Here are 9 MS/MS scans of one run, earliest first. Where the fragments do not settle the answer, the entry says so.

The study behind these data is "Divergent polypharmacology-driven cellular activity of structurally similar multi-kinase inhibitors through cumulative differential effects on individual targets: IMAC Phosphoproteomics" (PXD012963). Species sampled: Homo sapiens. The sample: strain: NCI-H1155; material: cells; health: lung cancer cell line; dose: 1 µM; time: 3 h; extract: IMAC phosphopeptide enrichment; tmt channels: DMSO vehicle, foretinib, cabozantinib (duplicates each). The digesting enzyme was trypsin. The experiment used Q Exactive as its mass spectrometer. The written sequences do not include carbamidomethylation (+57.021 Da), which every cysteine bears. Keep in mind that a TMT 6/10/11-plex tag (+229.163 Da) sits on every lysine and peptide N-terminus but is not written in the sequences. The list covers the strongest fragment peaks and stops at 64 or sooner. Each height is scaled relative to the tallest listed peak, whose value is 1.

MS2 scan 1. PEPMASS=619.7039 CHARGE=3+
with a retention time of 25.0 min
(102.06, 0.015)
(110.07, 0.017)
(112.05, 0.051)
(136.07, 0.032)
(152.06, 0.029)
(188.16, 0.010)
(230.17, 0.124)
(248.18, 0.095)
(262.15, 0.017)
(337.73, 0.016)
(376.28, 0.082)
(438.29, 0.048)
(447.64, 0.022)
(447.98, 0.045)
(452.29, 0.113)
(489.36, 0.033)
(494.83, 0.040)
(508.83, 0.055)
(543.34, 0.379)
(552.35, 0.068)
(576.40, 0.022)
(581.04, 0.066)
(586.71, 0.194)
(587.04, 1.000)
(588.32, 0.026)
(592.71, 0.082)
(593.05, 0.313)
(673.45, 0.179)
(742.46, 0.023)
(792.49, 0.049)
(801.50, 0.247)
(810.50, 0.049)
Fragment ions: intact tag at 230.17, b2 2+ at 337.73, y1 at 376.28, b4 2+ at 452.29, y2 at 489.36, b5 2+ at 508.83, b6-H3PO4 2+ at 543.34, y3 at 576.40, precursor-H3PO4 3+ at 586.71, precursor-H3PO4 3+ M+1 at 587.04, y4 at 673.45, y5-H3PO4 at 742.46
Likeliest peptide: SKTQLS(+79.97)PSIK at M+1 - 0.95

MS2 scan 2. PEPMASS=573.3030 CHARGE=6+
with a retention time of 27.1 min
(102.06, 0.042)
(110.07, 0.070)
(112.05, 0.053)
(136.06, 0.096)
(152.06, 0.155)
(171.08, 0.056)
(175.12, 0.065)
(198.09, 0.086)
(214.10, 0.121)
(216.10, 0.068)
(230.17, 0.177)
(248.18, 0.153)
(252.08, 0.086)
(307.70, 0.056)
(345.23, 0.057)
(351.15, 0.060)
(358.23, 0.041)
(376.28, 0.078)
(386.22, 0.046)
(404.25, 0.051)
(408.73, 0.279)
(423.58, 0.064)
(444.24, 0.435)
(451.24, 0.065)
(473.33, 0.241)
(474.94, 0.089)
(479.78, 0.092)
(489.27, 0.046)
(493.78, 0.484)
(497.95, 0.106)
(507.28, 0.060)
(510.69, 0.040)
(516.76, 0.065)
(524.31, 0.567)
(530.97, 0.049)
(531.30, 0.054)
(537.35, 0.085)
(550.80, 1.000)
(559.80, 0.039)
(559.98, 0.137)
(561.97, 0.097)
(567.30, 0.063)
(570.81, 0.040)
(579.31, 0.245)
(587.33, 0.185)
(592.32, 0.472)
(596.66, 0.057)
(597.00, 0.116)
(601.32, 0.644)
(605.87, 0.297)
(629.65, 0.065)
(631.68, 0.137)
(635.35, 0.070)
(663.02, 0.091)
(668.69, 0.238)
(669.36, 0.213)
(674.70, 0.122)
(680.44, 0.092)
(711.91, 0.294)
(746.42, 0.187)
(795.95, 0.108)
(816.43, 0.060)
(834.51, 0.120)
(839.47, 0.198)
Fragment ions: imm(E) at 102.06, imm(H) at 110.07, int. NT-H2O at 198.09, int. NT at 216.10, intact tag at 230.17, b3 2+ at 307.70, y1 at 376.28, y6 3+ at 404.25, b5 2+ at 408.73, b6 2+ at 444.24, y2 at 473.33, y8 3+ at 474.94, b7 2+ at 493.78, b8 2+ at 550.80, b9-H2O 2+ at 592.32, b9 2+ at 601.32, y6 2+ at 605.87, y8 2+ at 711.91, y9-H3PO4 2+ at 746.42, y11-H3PO4 2+ at 839.47
Likeliest peptide: RLDSDAVNTIESQSVS(+79.97)PDHNKEPK at M+1 - 0.90

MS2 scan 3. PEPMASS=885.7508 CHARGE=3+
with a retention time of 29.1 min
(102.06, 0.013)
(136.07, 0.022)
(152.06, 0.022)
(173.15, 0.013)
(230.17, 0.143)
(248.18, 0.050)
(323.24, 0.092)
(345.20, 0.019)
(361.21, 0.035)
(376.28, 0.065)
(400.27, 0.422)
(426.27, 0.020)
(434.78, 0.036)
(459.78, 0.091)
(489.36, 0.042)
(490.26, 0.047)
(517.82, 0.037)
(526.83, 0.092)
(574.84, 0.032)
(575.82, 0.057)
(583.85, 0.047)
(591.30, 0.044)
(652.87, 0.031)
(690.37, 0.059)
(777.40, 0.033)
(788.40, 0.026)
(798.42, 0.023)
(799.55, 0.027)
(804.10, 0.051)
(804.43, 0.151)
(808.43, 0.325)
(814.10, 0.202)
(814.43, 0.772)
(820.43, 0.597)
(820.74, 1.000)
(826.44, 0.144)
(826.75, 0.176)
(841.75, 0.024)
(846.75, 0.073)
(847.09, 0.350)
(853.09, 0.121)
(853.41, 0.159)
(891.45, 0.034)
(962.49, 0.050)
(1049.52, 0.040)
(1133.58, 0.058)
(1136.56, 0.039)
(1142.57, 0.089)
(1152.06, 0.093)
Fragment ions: imm(E) at 102.06, intact tag at 230.17, y3 2+ at 323.24, b1 at 361.21, y1 at 376.28, y5 2+ at 400.27, y6-H3PO4 2+ at 434.78, y2 at 489.36, b2 at 490.26, y8-H3PO4 2+ at 526.83, y8 2+ at 575.82, y9-H3PO4 2+ at 583.85, b3 at 591.30, b4 at 690.37, b5 at 777.40, y5 at 799.55, b6 at 891.45, b7 at 962.49, b8 at 1049.52, b9 at 1136.56
Likeliest peptide: METVSNASSSS(+79.97)NPSS(+79.97)PGRIK at M+1 - 0.55; METVSNASSS(+79.97)SNPSS(+79.97)PGRIK at M+1 - 0.30; METVSNASS(+79.97)SSNPSS(+79.97)PGRIK at M+1 - 0.10

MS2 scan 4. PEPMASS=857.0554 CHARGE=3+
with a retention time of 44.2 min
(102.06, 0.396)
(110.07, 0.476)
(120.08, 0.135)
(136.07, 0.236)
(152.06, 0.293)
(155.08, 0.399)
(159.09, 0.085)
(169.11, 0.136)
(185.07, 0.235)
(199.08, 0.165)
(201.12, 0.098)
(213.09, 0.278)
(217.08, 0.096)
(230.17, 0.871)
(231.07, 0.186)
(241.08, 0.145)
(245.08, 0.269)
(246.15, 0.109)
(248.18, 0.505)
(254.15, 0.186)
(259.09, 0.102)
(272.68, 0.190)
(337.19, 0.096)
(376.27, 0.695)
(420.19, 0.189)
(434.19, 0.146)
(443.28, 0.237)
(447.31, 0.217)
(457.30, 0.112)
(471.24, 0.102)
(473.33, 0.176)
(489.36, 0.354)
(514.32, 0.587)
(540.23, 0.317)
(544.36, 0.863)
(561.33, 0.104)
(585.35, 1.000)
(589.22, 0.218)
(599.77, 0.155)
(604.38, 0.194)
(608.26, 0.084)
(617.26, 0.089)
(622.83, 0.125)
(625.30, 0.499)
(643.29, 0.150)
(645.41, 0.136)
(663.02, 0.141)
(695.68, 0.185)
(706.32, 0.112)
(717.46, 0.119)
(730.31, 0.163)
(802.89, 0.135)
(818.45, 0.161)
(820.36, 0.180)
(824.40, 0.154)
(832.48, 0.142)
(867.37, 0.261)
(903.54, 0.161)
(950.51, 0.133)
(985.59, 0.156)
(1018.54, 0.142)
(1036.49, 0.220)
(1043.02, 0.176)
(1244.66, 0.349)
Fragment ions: imm(E) at 102.06, imm(H) at 110.07, imm(F) at 120.08, intact tag at 230.17, y1 at 376.27, b7-H3PO4 2+ at 434.19, b3-H3PO4 at 471.24, y2 at 489.36, b9-H3PO4 2+ at 540.23, b9 2+ at 589.22, y3 at 604.38, y9 2+ at 622.83, b5-H3PO4 at 643.29, y4 at 717.46, b6-H3PO4 at 730.31, y5 at 832.48, b7-H3PO4 at 867.37, y6 at 903.54, y7 at 1018.54, y9 at 1244.66
Likeliest peptide: DGS(+79.97)GDSHPDFPEDADIDLK at M+1 - 0.85; DGSGDS(+79.97)HPDFPEDADIDLK at M+1 - 0.10

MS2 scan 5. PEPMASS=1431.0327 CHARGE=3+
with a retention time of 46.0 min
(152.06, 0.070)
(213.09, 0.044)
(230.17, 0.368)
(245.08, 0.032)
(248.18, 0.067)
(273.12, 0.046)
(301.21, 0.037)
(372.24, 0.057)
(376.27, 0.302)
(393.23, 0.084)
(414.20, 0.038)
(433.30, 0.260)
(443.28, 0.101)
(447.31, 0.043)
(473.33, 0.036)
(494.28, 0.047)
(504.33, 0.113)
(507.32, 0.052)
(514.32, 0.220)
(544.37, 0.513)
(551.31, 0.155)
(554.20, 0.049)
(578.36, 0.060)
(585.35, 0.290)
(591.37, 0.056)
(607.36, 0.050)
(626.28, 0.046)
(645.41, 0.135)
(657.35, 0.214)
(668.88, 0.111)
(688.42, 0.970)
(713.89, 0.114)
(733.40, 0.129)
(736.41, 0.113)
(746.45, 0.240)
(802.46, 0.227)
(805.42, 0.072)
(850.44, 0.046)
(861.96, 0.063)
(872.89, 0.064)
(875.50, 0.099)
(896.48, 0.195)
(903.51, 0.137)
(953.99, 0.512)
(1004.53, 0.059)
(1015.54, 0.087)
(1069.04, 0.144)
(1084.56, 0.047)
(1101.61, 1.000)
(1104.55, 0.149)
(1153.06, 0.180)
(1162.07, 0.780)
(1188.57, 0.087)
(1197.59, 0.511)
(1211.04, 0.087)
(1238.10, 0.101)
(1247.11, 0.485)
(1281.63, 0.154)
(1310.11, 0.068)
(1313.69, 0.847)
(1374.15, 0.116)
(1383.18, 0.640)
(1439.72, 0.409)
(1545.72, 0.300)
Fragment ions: int. PD at 213.09, intact tag at 230.17, int. SGQ at 273.12, y1 at 376.27, b1 at 393.23, int. PTTN at 414.20, y2 at 433.30, b2 at 494.28, y3 at 504.33, y9 2+ at 551.31, y4 at 591.37, b3 at 607.36, int. PDPTTN at 626.28, y11 2+ at 657.35, b7 2+ at 668.88, y5 at 688.42, y12 2+ at 713.89, b8 2+ at 733.40, b4 at 736.41, y6 at 802.46, b10 2+ at 805.42, b5 at 850.44, b11 2+ at 861.96, b12-H3PO4 2+ at 896.48, y7 at 903.51, b13-H3PO4 2+ at 953.99, b15-H3PO4 2+ at 1069.04, y9 at 1101.61, b16-H3PO4 2+ at 1104.55, b17-H3PO4 2+ at 1162.07, b18-H3PO4 2+ at 1197.59, b19-H3PO4 2+ at 1247.11, y11 at 1313.69, b22-H3PO4 2+ at 1383.18, b23-H3PO4 2+ at 1439.72
Likeliest peptide: YTLENKEEGSLS(+79.97)DTEADAVSGQLPDPTTNPSAGK at M+2 - 0.90; YTLENKEEGS(+79.97)LSDTEADAVSGQLPDPTTNPSAGK at M+2 - 0.05

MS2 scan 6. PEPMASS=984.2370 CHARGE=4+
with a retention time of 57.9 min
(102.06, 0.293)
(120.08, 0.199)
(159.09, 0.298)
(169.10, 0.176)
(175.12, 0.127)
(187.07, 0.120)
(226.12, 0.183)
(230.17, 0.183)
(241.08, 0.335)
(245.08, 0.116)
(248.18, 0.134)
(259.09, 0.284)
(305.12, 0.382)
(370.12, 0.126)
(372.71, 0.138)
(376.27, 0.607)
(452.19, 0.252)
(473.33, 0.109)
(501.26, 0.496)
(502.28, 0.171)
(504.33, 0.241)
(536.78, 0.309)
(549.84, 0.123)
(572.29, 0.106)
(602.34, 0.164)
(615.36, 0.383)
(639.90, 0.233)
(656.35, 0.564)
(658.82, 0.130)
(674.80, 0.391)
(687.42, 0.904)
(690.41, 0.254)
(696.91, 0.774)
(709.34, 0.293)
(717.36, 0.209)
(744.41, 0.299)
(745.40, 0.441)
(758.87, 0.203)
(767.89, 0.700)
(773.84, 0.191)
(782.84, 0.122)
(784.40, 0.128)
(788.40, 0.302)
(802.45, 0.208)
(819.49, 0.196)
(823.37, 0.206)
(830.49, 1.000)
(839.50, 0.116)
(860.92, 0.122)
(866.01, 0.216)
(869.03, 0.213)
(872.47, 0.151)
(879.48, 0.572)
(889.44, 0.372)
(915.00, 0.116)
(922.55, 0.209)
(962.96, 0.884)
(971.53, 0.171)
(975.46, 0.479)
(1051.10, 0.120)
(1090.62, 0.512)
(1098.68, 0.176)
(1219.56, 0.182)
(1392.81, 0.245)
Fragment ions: imm(E) at 102.06, imm(W) at 159.09, y1 at 175.12, intact tag at 230.17, y7 2+ at 549.84, b4 at 602.34, y10-H3PO4 2+ at 696.91, b5 at 717.36, b6 at 788.40, y13-H3PO4 2+ at 830.49, y14-H3PO4 2+ at 866.01, y13 2+ at 879.48, b7 at 889.44, y14 2+ at 915.00, y15-H3PO4 2+ at 922.55, y15 2+ at 971.53, y17-H3PO4 2+ at 1051.10, y7 at 1098.68, b10 at 1219.56, y10-H3PO4 at 1392.81
Likeliest peptide: SGEVDATSDQEESVAWALAPAVPQS(+79.97)PLKNELR at M+1 - 0.90

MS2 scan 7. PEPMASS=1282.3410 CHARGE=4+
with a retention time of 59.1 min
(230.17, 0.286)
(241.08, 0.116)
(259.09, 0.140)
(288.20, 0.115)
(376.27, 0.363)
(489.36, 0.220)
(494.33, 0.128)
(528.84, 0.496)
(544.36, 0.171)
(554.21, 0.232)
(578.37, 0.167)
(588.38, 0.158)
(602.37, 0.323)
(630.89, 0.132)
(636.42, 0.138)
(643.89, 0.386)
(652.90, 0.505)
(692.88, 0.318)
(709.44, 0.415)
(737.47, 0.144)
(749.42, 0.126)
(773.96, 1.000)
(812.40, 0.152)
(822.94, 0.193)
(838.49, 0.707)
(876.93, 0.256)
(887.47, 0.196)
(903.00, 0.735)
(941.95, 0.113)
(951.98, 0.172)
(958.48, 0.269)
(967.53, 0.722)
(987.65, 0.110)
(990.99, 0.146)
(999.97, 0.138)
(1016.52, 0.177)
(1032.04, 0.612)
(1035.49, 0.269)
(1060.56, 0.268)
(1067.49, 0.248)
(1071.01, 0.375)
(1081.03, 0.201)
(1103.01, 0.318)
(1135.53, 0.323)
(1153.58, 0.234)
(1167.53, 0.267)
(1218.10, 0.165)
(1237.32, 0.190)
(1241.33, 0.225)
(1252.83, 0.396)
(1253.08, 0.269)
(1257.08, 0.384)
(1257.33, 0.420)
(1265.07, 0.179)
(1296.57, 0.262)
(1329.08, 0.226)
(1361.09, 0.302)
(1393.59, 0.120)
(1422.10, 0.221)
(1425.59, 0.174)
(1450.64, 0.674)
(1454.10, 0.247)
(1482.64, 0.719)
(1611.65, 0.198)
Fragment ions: intact tag at 230.17, int. EE-H2O at 241.08, int. EE at 259.09, y1 at 376.27, b5 2+ at 494.33, b6-H3PO4 2+ at 528.84, y3 at 578.37, b7-H3PO4 2+ at 602.37, b8-H3PO4 2+ at 652.90, b8-H2O 2+ at 692.88, b9-H3PO4 2+ at 709.44, b9-H2O 2+ at 749.42, b10-H3PO4 2+ at 773.96, y11 2+ at 812.40, b10 2+ at 822.94, b11-H3PO4 2+ at 838.49, y12 2+ at 876.93, b11 2+ at 887.47, b12-H3PO4 2+ at 903.00, b12 2+ at 951.98, b13-H3PO4 2+ at 967.53, b5 at 987.65, b13 2+ at 1016.52, b14-H3PO4 2+ at 1032.04, y15-CH4SO 2+ at 1035.49, b15-H3PO4 2+ at 1060.56, y15 2+ at 1067.49, y16-CH4SO 2+ at 1071.01, b14 2+ at 1081.03, y16 2+ at 1103.01, y17-CH4SO 2+ at 1135.53, b17-H3PO4 2+ at 1153.58, y17 2+ at 1167.53, b18-H3PO4 2+ at 1218.10, precursor-H3PO4 4+ at 1257.33, y19 2+ at 1296.57, y20 2+ at 1361.09, y21 2+ at 1425.59, y23-CH4SO 2+ at 1450.64, y22 2+ at 1454.10, y23 2+ at 1482.64, y25 2+ at 1611.65
Likeliest peptide: KISSLS(+79.97)FTLEEEEEGGEEEEEAAM(+15.99)YEEEMEREEITTK at M+2 - 0.80; KISSLS(+79.97)FTLEEEEEGGEEEEEAAMYEEEM(+15.99)EREEITTK at M+2 - 0.15

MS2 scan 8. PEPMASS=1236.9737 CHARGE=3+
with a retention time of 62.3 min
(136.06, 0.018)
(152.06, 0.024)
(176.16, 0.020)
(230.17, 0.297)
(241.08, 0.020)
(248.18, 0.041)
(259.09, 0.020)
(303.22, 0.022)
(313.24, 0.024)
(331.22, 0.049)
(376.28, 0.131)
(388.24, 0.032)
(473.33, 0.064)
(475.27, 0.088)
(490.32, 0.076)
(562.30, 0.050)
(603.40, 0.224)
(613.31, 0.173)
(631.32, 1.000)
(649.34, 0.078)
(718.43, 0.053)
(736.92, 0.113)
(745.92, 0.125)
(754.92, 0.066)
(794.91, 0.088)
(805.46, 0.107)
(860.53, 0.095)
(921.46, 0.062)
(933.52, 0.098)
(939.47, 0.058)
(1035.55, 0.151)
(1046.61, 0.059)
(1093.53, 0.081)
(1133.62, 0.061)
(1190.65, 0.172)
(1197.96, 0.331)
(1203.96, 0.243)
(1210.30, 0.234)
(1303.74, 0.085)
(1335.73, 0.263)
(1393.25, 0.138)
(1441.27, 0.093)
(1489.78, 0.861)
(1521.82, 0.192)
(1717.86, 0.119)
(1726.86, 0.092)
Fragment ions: intact tag at 230.17, a1 at 303.22, b1 at 331.22, y1 at 376.28, b2 at 388.24, b3 at 475.27, y2 at 490.32, b4 at 562.30, y3 at 603.40, b5-H3PO4 at 631.32, y4 at 718.43, b12-H3PO4 2+ at 745.92, b12 2+ at 794.91, y5 at 805.46, y6 at 933.52, b9-H3PO4 at 939.47, y7 at 1046.61, b18 2+ at 1093.53, y8 at 1133.62, y9 at 1190.65, y10 at 1303.74, y21 2+ at 1335.73, y24 2+ at 1441.27, y12 at 1521.82
Likeliest peptide: TGSSS(+79.97)PPGGPPKPGSQLDSMLGSLQSDLNK at M+2 - 0.95

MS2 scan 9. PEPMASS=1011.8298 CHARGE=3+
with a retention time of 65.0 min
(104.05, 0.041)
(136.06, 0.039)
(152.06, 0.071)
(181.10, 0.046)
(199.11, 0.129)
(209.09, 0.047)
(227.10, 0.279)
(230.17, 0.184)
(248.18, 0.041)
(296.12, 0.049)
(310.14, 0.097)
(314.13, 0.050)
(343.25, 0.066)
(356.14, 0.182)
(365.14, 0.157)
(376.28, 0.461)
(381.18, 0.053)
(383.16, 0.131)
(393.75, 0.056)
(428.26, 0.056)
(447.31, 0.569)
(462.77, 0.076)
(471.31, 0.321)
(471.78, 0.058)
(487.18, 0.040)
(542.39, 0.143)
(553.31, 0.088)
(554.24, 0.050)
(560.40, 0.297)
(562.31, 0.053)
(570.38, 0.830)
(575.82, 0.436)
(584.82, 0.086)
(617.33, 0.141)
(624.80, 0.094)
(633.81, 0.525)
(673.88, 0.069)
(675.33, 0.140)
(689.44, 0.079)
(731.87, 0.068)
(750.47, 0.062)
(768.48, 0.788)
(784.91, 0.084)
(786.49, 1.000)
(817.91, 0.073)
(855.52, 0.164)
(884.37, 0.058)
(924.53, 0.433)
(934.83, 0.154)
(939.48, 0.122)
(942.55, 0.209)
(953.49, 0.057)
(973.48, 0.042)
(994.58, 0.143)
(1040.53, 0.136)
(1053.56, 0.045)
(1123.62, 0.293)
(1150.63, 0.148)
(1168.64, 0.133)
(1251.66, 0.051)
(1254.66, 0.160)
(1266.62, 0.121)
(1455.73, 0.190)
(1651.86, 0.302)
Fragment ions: imm(M) at 104.05, int. PT-H2O at 181.10, int. PT at 199.11, int. PE-H2O at 209.09, int. PE at 227.10, intact tag at 230.17, int. PES-H2O at 296.12, int. PES at 314.13, b1 at 343.25, int. PEE at 356.14, y1 at 376.28, y5 2+ at 393.75, y6-H3PO4 2+ at 428.26, y2 at 447.31, b2 at 471.31, y7-H3PO4 2+ at 471.78, a3 at 542.39, int. PTPEE at 554.24, y3 at 560.40, b3 at 570.38, y9-H3PO4 2+ at 584.82, y9-H2O 2+ at 624.80, y9 2+ at 633.81, y10-H3PO4 2+ at 675.33, y4 at 689.44, y11-H3PO4 2+ at 731.87, b5-H2O at 750.47, b5 at 768.48, y5 at 786.49, y6-H3PO4 at 855.52, y7-H3PO4 at 942.55, y6 at 953.49, b7 at 994.58, y7 at 1040.53, b8 at 1123.62, y9-H3PO4 at 1168.64, y9 at 1266.62
Likeliest peptide: LQVPTPEEM(+15.99)SNLT(+79.97)PESS(+79.97)PELAK at M+2 - 0.85; LQVPTPEEM(+15.99)S(+79.97)NLTPESS(+79.97)PELAK at M+2 - 0.10